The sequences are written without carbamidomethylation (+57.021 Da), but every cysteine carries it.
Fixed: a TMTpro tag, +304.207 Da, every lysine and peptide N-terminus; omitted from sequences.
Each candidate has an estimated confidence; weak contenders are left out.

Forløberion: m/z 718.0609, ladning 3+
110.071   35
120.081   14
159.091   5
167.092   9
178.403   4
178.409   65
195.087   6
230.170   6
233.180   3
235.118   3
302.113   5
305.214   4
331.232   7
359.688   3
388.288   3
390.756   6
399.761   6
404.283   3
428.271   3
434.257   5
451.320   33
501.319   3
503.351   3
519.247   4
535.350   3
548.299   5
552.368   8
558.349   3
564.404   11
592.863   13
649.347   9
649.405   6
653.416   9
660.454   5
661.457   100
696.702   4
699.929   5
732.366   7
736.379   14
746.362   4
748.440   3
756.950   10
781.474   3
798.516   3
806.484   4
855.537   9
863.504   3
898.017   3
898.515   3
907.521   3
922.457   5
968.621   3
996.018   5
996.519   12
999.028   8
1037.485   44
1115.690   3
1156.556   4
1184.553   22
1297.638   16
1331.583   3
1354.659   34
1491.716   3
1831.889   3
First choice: ENTSWDFLGHPLK 99%
Elemental formula: C87[13C]14H152N20[15N]4O27
Monoisotopic mass: 2151.1610 Da
Cleavages seen: 12 of 12
Source protein: Cytochrome b5 reductase 4 (CYB5R4, Q7L1T6)
Species: Homo sapiens
Precursor neutral mass: 2151.161 Da
Order not fixed by the main ion series: none
Fragment matches: Imm-H at 110.071 | Imm-F at 120.081 | Imm-W at 159.091 | GH-CO internal at 167.092 | GH internal at 195.087 | HP internal at 235.118 | WD internal at 302.113 | tag ion at 305.214 | y3++ at 331.232 | y4++ at 399.761 | y5++ at 428.271 | b1 at 434.257 | y1 at 451.320 | b2 at 548.299 | y7++ at 558.349 | y2 at 564.404 | b3 at 649.347 | y3 at 661.457 | b4 at 736.379 | b10++ at 746.362 | y4 at 798.516 | y5 at 855.537 | b5 at 922.457 | y6 at 968.621 | b6 at 1037.485 | y7 at 1115.690 | a7 at 1156.556 | b7 at 1184.553 | b8 at 1297.638 | b9 at 1354.659 | b10 at 1491.716

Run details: The sample was taken from Homo sapiens. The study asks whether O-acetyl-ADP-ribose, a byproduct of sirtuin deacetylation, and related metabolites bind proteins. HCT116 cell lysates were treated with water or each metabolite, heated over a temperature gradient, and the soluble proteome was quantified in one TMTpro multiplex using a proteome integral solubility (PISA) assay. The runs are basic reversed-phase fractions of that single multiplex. Recorded for this sample: strain: HCT116; material: cell lysate; extract: soluble fraction after 48-58 °C heat gradient; multiplexed treatments: water control, O-acetyl-ADP-ribose, ADP-ribose, nicotinamide, NAD, AMP (1 mM each). The enzyme used for digestion was trypsin. MS2 spectra: HCD, acquired on Orbitrap Fusion Lumos.